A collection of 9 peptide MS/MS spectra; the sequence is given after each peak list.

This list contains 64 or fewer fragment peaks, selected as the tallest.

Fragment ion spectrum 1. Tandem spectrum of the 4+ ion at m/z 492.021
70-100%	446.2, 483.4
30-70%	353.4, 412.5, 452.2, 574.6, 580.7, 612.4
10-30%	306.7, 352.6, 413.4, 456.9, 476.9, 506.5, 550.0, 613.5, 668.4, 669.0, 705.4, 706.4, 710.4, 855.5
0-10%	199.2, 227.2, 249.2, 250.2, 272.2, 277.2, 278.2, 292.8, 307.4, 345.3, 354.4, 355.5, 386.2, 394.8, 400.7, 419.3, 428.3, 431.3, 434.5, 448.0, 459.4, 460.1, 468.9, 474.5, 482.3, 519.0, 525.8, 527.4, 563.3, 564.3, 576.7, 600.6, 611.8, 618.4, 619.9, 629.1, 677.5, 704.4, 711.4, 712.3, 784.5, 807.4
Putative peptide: LIKEGAPGTSVSVNPDKPR
Chance of being right: 99%
What each peak is: a2 = 199.2 | b2 = 227.2 | y2 = 272.2 | b6 2+ or y5 2+ = 306.7 | y13 3+ = 452.2 | y8 2+ = 456.9 | y9 2+ = 506.5 | b11 2+ = 527.4 | y10 2+ = 550.0 | y17 3+ = 580.7 | y5 or b6 = 612.4 | y12 2+ = 629.1 | b14-H2O 2+ or y13-H2O 2+ = 668.4 | y13 2+ or b14 2+ = 677.5

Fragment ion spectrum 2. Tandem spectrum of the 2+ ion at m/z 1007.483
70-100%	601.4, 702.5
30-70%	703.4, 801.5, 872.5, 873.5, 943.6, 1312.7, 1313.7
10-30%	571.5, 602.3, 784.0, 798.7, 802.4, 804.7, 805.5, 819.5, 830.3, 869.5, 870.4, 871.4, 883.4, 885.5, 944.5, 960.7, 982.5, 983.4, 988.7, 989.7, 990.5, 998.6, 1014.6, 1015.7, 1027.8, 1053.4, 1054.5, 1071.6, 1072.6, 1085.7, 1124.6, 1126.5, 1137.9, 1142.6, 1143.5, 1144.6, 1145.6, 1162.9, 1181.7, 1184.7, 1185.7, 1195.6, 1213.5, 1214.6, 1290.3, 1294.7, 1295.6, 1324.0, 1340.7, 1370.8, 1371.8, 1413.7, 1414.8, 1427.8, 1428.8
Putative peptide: EQAAEDGEGLAAAVTPAASAGK
Chance of being right: 90%
What each peak is: y7 = 601.4 | y7 13C = 602.3 | y8 = 702.5 | y8 13C = 703.4 | y9 = 801.5 | b8 = 830.3 | b9-H2O = 869.5 | b9-NH3 = 870.4 | b9-NH3 13C = 871.4 | y10 = 872.5 | y10 13C = 873.5 | y11 = 943.6 | y11 13C = 944.5 | b10-H2O = 982.5 | p-H2O 2+ = 998.6 | y12 = 1014.6 | y12 13C = 1015.7 | b11 = 1071.6 | b11 13C = 1072.6 | b12-H2O = 1124.6 | b12 = 1142.6 | y14 = 1184.7 | y14 13C = 1185.7 | b13-H2O = 1195.6 | b13 = 1213.5 | b13 13C = 1214.6 | b14-H2O = 1294.7 | b14-NH3 = 1295.6 | b14 = 1312.7 | y16 = 1370.8 | y16 13C = 1371.8 | b15 = 1413.7 | b15 13C = 1414.8

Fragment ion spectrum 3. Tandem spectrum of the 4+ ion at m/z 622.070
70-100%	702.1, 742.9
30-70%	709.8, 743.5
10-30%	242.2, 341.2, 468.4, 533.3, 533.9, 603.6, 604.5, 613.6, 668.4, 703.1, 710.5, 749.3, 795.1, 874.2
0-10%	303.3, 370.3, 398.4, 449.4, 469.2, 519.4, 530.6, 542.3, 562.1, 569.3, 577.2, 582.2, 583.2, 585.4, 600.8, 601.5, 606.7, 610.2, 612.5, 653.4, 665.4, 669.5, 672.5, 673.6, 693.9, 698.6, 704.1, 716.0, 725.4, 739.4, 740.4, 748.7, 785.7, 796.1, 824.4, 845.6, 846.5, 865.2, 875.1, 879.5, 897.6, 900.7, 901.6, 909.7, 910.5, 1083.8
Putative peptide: LQVPMVAGTWPAAWM[+15.9949]LPTTDKR
Chance of being right: 99%
What each peak is: b2 = 242.2 | y2 = 303.3 | b3 = 341.2 | y12 3+ = 468.4 | y4 = 519.4 | b5 = 569.3 | y16 3+ = 606.7 | b6 = 668.4 | b6 13C = 669.5 | y12 2+ = 702.1 | y19-H2O 3+ = 709.8 | b7 = 739.4 | b7 13C = 740.4 | y20-H2O 3+ = 742.9 | y13 2+ = 795.1 | y14 2+ = 845.6 | y15 2+ = 874.2 | b9-H2O = 879.5 | b9 = 897.6 | y16-H2O 2+ = 900.7 | y16 2+ = 909.7

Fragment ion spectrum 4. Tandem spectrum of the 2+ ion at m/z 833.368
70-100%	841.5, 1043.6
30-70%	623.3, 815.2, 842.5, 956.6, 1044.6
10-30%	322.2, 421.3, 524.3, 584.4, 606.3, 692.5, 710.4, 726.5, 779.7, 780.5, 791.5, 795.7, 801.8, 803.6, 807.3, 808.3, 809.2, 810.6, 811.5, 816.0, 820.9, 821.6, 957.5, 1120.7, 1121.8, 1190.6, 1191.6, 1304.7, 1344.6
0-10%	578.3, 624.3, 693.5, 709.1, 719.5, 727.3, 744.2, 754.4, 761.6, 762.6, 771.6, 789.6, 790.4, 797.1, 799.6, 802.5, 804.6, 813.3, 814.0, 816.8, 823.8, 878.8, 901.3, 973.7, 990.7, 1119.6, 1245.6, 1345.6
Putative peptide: VDFNFSDPC[+57.0215]YVFR
Chance of being right: 99%
What each peak is: y2 = 322.2 | y3 = 421.3 | y4 = 584.4 | b5-NH3 = 606.3 | b5 = 623.3 | b5 13C = 624.3 | b6 = 710.4 | y11 2+ or y5-H2O = 726.5 | b7-NH3 = 808.3 | b7-NH3 13C = 809.2 | y6 = 841.5 | y6 13C = 842.5 | y7 = 956.6 | y7 13C = 957.5 | y8 = 1043.6 | y8 13C = 1044.6 | y9 = 1190.6 | y9 13C = 1191.6 | b10 = 1245.6 | y10 = 1304.7 | b11 = 1344.6 | b11 13C = 1345.6

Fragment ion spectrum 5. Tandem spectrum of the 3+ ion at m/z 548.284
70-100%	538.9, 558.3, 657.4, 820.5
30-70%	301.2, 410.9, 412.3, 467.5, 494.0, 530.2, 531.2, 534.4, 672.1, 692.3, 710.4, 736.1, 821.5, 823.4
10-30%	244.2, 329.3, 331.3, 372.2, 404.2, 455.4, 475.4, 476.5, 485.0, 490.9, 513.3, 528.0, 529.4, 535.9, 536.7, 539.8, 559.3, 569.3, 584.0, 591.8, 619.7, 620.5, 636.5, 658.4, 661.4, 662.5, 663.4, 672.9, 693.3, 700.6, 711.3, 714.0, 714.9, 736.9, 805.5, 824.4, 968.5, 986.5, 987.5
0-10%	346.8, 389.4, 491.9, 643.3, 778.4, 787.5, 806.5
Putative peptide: TATTATYLYVWAGPK
Chance of being right: 99%
What each peak is: y2 = 244.2 | y3 = 301.2 | y6 2+ = 329.3 | b7-H2O 2+ = 346.8 | y4 = 372.2 | y7 2+ = 410.9 | b8 2+ = 412.3 | y8 2+ = 467.5 | b9-H2O 2+ = 485.0 | b9 2+ = 494.0 | b10-H2O 2+ = 534.4 | y5 = 558.3 | y5 13C = 559.3 | b11 2+ = 636.5 | y6 = 657.4 | y6 13C = 658.4 | b12 2+ = 672.1 | b13 2+ = 700.6 | b7 = 710.4 | b7 13C = 711.3 | y13 2+ = 736.1 | b8-H2O = 805.5 | b8-H2O 13C = 806.5 | y7 = 820.5 | y7 13C = 821.5 | b8 = 823.4 | b8 13C = 824.4 | b9 = 986.5 | b9 13C = 987.5

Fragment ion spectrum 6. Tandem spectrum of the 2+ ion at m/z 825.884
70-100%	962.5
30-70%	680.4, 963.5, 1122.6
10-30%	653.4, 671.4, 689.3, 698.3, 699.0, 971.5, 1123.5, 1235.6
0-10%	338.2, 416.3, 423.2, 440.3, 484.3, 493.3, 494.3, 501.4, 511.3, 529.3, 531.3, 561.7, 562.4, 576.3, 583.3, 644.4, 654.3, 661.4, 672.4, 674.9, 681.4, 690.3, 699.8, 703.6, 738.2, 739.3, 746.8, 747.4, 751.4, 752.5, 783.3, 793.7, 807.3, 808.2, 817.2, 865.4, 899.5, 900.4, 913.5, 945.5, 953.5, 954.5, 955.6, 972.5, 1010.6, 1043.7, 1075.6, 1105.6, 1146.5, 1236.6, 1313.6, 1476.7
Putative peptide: ASSGLLC[+57.0215]PNAPNMYR
Chance of being right: 99%
What each peak is: y2 = 338.2 | b5 = 416.3 | a6 = 501.4 | b6-H2O = 511.3 | b6 = 529.3 | y4 = 583.3 | a7 = 661.4 | b7-H2O = 671.4 | b7-H2O 13C = 672.4 | y11 2+ = 674.9 | y5 = 680.4 | y5 13C = 681.4 | b7 = 689.3 | b7 13C = 690.3 | y12 2+ = 703.6 | y6 = 751.4 | y6 13C = 752.5 | y7 = 865.4 | b9 = 900.4 | y8-NH3 = 945.5 | b10-H2O = 953.5 | b10-NH3 = 954.5 | b10-NH3 13C = 955.6 | y8 = 962.5 | y8 13C = 963.5 | b10 = 971.5 | b10 13C = 972.5 | y9-NH3 = 1105.6 | y9 = 1122.6 | y9 13C = 1123.5 | y10 = 1235.6 | y10 13C = 1236.6 | b13 = 1313.6 | b14 = 1476.7

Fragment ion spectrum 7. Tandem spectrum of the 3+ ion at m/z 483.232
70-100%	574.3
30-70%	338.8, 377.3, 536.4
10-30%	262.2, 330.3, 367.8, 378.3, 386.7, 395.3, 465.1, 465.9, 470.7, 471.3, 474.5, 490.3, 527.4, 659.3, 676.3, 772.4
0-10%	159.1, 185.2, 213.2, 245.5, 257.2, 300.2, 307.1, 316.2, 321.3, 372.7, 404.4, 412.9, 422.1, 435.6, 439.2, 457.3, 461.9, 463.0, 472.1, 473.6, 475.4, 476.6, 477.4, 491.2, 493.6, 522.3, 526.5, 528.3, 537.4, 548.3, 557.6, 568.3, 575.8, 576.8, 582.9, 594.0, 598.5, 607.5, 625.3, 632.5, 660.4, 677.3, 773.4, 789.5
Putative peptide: DDRNSALWLDSR
Chance of being right: 99%
What each peak is: W immonium = 159.1 | y2 = 262.2 | b6 2+ = 330.3 | y5 2+ = 338.8 | y3 = 377.3 | y3 13C = 378.3 | y6 2+ = 395.3 | b8-H2O 2+ = 470.7 | y8 2+ = 474.5 | y4 = 490.3 | y4 13C = 491.2 | b9-H2O 2+ = 527.4 | b9 2+ = 536.4 | b6 or y5-NH3 = 659.3 | y5 = 676.3 | y5 13C = 677.3 | b7 = 772.4 | b7 13C = 773.4 | y6 = 789.5

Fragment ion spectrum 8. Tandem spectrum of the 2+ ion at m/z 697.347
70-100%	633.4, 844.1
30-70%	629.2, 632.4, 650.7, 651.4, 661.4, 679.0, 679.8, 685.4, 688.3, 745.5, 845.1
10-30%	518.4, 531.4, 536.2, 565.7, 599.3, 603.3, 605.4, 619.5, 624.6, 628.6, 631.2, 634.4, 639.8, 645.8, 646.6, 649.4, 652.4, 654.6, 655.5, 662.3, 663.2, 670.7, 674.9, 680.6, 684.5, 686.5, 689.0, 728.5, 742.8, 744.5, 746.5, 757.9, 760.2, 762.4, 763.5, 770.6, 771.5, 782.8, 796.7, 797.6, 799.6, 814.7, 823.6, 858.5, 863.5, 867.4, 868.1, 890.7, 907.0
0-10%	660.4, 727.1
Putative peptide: DSFDAILTEVQR
Chance of being right: 90%
What each peak is: y4 = 531.4 | b5 = 536.2 | y5 = 632.4 | b6 = 649.4 | p-H2O 2+ = 688.3 | y6 = 745.5 | y6 13C = 746.5 | b7 = 762.4 | b7 13C = 763.5 | y7 = 858.5 | b8 = 863.5

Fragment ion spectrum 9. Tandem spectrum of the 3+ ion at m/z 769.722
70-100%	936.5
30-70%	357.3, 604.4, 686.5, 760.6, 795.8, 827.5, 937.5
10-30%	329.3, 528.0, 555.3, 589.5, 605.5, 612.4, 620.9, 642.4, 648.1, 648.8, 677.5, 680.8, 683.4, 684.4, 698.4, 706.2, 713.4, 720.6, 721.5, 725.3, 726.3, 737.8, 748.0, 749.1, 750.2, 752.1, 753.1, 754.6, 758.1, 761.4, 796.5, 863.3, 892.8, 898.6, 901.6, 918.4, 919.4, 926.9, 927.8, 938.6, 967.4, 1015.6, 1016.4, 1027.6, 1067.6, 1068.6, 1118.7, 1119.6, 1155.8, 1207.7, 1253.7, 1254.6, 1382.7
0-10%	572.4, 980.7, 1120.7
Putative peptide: RTVPTKLEEGEMPLNTYSNK
Chance of being right: 99%
What each peak is: a3 = 329.3 | b3 = 357.3 | b9 2+ or b14 3+ = 528.0 | b5 = 555.3 | y5 = 612.4 | b11 2+ = 620.9 | b6 = 683.4 | b12 2+ = 686.5 | b7 = 796.5 | y8-H2O or y16-H2O 2+ = 918.4 | y8 = 936.5 | y8 13C = 937.5 | b17 2+ = 980.7 | y9 = 1067.6 | y9 13C = 1068.6 | y11 = 1253.7 | y12 = 1382.7

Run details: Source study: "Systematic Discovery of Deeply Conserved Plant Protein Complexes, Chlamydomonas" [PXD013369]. This one is from Chlamydomonas reinhardtii. The sample: run type: fraction series; strain: UTEX 2337 (cell wall-less); material: whole cells; extract: nuclear extract (CelLytic PN kit); method: size exclusion fractionation (BioSep-SEC-s4000), Orbitrap Fusion; fraction: 34. For digestion, trypsin was used. Low-resolution MS/MS; allow 0.5 m/z on fragment masses.